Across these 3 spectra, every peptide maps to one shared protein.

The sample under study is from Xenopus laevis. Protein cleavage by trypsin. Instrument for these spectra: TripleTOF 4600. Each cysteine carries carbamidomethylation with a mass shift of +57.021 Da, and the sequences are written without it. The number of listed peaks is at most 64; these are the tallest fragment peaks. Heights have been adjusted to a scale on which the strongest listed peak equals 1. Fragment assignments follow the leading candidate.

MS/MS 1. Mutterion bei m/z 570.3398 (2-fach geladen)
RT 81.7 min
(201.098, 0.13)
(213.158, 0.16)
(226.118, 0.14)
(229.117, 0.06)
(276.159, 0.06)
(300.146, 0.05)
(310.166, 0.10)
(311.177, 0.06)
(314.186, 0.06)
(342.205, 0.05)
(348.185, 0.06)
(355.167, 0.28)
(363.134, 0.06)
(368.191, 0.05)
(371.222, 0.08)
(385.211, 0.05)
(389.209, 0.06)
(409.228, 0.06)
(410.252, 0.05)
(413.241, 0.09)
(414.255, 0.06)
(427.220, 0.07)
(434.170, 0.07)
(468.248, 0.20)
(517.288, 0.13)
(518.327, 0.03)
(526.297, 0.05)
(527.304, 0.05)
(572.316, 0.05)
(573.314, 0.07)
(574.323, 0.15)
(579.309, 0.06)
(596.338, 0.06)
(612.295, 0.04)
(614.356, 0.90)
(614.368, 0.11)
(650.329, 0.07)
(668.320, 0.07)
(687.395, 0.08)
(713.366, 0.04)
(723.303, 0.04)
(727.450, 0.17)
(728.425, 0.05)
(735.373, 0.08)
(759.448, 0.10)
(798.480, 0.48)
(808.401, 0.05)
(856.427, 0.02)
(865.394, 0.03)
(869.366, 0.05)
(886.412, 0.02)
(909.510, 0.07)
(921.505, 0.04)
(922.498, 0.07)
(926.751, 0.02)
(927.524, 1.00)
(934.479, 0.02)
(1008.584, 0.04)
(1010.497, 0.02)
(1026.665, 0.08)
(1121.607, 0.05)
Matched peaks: 614.356 y5, 727.450 y6, 798.480 y7, 927.524 y8, 342.205 b3, 413.241 b4, 596.338 y5-H2O, 909.510 y8-H2O, 1008.584 y9-H2O, 355.167 internal PQE, 468.248 internal LPQE
Leading candidate: LVEALPQEIK [secure]

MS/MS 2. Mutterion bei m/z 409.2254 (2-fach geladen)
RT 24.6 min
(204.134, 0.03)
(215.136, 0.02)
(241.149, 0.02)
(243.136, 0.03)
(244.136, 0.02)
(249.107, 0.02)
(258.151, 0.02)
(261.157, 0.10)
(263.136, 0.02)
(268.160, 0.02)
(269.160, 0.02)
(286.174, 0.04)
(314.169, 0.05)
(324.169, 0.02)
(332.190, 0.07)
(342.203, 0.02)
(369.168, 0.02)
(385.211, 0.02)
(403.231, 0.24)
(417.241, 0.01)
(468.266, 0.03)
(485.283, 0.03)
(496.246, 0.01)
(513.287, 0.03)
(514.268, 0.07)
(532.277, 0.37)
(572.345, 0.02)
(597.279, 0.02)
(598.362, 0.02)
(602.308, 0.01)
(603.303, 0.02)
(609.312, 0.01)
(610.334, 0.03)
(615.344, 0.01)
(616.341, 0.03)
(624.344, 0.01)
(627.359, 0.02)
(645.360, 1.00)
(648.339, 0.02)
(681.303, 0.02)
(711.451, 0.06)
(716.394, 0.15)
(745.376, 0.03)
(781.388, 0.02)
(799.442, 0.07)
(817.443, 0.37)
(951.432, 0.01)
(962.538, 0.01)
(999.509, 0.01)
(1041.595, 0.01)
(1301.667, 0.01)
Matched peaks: 204.134 y2, 261.157 y3, 332.190 y4, 403.231 y5, 532.277 y6, 645.360 y7, 716.394 y8, 286.174 b3, 514.268 y6-H2O, 268.160 b3-H2O, 817.443 prec, 243.136 internal LE, 385.211 internal ALEA
Leading candidate: TALEAAGGK [secure]

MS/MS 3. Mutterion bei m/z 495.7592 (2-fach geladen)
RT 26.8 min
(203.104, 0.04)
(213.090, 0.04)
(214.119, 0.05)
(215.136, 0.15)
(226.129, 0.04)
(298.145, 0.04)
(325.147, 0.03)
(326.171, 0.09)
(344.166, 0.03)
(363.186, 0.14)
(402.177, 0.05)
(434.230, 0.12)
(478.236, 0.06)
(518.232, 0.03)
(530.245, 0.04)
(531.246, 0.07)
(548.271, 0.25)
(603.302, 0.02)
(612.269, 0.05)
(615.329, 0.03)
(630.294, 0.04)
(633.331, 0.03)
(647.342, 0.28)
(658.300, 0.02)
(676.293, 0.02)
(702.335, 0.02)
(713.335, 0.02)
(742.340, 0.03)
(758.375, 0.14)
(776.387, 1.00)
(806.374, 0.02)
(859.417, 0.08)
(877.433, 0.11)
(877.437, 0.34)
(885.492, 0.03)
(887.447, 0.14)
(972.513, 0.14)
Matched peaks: 363.186 y3, 434.230 y4, 548.271 y5, 647.342 y6, 776.387 y7, 877.433 y8, 215.136 b2, 531.246 y5-NH3, 758.375 y7-H2O, 859.417 y8-H2O, 326.171 b3-H2O, 214.119 internal VN
Leading candidate: LTEVNATDK [secure]

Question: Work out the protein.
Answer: Large ribosomal subunit protein bL12m (mrpl12.L, Q5U556).

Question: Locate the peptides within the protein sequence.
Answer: LTEVNATDK (126-134), LVEALPQEIK (156-165), TALEAAGGK (178-186).

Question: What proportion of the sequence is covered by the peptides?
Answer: 15%, that is 28 of 190 residues.